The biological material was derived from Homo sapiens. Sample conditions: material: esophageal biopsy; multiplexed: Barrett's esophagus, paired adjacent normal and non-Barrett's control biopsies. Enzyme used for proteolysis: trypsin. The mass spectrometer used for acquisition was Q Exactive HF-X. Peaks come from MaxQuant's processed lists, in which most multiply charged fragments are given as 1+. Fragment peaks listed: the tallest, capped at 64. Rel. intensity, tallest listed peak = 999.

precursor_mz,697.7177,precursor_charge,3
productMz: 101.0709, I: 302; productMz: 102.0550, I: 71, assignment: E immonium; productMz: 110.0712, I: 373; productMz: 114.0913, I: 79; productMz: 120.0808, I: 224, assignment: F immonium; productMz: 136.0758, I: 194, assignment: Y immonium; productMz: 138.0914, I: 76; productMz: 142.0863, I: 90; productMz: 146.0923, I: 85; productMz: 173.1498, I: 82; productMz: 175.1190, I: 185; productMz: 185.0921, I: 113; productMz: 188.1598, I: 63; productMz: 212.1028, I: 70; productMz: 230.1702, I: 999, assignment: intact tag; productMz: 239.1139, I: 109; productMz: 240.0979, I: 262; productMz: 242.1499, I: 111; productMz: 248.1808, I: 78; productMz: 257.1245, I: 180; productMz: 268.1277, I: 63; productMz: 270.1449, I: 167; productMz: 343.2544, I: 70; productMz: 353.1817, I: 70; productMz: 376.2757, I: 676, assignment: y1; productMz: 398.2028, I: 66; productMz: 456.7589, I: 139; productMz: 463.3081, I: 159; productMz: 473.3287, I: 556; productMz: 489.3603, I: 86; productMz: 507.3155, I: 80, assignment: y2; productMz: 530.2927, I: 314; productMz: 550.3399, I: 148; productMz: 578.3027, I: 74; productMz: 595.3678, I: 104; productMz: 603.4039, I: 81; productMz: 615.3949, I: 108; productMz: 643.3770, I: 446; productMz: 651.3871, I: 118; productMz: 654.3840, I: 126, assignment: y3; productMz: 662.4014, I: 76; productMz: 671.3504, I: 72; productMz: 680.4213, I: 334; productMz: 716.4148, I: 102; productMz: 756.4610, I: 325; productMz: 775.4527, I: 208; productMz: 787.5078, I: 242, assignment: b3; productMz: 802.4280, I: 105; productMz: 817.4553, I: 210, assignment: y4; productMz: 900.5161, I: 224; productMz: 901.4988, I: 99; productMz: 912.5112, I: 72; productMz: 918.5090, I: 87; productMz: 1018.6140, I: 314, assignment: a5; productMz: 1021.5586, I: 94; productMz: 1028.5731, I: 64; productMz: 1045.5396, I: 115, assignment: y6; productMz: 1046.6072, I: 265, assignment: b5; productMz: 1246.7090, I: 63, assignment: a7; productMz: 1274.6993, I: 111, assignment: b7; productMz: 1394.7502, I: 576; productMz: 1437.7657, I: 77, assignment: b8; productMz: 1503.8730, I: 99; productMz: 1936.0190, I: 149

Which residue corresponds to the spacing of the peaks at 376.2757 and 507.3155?
A difference of 131.0398 is observed; it matches methionine (M), residue mass 131.0405.

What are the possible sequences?
(tmt)-AK(tmt)EVC(cam)PMYFMK(tmt) (0.99)

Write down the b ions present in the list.
b3, b5, b7 and b8.

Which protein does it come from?
Interleukin-33 (IL33, O95760), residues 36 to 46.